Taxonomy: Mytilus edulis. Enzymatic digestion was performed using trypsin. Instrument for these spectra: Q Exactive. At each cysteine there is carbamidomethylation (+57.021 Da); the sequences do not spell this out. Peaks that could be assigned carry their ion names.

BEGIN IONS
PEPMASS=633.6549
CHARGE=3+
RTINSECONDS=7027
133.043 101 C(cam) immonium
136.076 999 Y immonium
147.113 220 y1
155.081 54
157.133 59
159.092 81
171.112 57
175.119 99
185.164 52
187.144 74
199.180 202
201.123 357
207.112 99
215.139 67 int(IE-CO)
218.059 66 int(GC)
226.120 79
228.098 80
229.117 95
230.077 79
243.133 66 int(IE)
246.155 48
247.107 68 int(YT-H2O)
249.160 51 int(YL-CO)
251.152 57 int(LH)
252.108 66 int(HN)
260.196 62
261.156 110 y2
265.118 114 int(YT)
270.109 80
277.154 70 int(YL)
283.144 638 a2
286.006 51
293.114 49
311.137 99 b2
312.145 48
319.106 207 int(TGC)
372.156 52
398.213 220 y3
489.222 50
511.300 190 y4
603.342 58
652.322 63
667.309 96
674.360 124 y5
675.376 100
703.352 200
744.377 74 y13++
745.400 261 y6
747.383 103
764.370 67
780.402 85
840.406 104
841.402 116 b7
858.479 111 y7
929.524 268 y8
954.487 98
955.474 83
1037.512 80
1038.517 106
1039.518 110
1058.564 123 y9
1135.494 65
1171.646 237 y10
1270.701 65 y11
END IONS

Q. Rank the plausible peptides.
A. FYTGCVIEALAYLHNK
ID confidence: almost certain
Other possibilities: none in contention

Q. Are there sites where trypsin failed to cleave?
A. None.

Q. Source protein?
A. cGMP-dependent protein kinase (MEDL_14215, A0A8S3QXK2), residues 244 to 259.